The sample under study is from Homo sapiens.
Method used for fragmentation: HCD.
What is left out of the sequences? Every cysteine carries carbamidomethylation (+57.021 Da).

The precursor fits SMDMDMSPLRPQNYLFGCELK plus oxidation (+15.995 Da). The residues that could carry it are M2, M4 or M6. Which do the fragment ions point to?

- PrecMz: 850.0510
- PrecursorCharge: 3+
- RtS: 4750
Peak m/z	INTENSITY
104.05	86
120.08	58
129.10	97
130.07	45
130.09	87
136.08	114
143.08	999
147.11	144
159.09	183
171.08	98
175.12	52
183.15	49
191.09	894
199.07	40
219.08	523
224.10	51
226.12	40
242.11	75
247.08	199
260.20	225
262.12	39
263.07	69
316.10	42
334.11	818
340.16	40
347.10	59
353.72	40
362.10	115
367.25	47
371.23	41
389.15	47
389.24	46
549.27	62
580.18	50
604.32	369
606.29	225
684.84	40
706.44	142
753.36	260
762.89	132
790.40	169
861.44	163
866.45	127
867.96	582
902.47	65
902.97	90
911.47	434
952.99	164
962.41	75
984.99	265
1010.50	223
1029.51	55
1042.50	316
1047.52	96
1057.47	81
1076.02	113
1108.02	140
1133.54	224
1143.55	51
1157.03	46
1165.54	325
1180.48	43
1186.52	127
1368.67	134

M6 is the modified position, so the peptide reads SMDMDM[Oxidation]SPLRPQNYLFGCELK. The signal assigned to b5 at 580.18, y16^2 at 984.99 and y17^2 at 1042.50 is compatible with M6 and not with M4. Modification at M6 explains b2 at 219.08, b3 at 334.11 and y19^2 at 1165.54; modification at M2 does not.

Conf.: very strong, 99%
Fragment ions:
imm M 104.05
imm F 120.08
y1-H2O 129.10
y1-NH3 130.09
imm Y 136.08
y1 147.11
a2 191.09
b2 219.08
internal PQ 226.12
internal MD 247.08
y2 260.20
internal DM[Oxidation] 263.07
b3-H2O 316.10
b3 334.11
internal PQN 340.16
internal GCE 347.10
internal DMD 362.10
internal PLR 367.25
y3-H2O 371.23
y3 389.24
y4 549.27
b5 580.18
y5 606.29
y11^2 684.84
y6 753.36
y12^2 762.89
y7 866.45
y14^2 867.96
y15-H2O^2 902.47
y15-NH3^2 902.97
y15^2 911.47
y16-CH4SO^2 952.99
y16^2 984.99
y17-CH4SO^2 1010.50
y8 1029.51
y17^2 1042.50
y18-CH4SO^2 1076.02
y18^2 1108.02
y19-CH4SO^2 1133.54
y9 1143.55
y19-NH3^2 1157.03
y19^2 1165.54
b10 1180.48
y11 1368.67